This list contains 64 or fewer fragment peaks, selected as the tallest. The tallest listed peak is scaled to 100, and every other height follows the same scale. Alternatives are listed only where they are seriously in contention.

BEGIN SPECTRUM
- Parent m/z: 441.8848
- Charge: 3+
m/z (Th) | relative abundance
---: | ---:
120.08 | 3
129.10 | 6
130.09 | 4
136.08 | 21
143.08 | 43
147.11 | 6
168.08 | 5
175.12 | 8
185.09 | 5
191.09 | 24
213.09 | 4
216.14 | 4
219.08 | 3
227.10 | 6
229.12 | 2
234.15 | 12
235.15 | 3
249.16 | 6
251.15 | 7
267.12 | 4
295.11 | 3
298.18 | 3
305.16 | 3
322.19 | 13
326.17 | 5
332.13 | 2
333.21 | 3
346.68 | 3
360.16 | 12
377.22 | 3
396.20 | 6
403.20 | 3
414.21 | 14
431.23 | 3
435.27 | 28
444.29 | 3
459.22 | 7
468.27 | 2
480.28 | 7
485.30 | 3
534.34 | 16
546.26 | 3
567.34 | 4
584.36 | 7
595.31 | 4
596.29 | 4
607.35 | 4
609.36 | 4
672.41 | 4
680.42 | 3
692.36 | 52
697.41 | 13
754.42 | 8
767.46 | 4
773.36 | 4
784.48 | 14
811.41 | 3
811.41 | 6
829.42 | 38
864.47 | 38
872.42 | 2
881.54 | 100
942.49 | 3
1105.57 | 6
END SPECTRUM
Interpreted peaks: 147.11 (y1), 234.15 (y2), 333.21 (y3), 480.28 (y4), 595.31 (y5), 692.36 (y6), 346.68 (y6^2), 829.42 (y7), 1105.57 (y9), 219.08 (b2), 129.10 (y1-H2O), 130.09 (y1-NH3), 216.14 (y2-H2O), 811.41 (y7-H2O), 191.09 (a2), 360.16 (internal PDF), 414.21 (internal YLH), 459.22 (internal PDFV), 546.26 (internal PDFVS), 120.08 (immonium F), 136.08 (immonium Y)
Top hit: SMYLHPDFVSK [0.99]
Theoretical neutral mass: 1322.6329 Da | Intensity explained: 37% | Bond coverage: 8 of 10 | Source protein: Uncharacterized protein LOC113496305 (LOC113496305, A0A7E5VSC8) | Position in protein: 1536-1546 | Observed mass: 1322.633 Da

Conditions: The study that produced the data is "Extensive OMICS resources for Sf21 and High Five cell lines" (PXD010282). Species listed for the study: Spodoptera frugiperda and Trichoplusia ni. The sample: strain: High Five; material: cells; extract: tryptic peptides, high pH reversed-phase prefractionated; method: MaxQuant Andromeda peak list, HCD FTMS. Proteolysis: trypsin. Where isotope peaks gave a fragment's charge, it was converted to its singly charged m/z.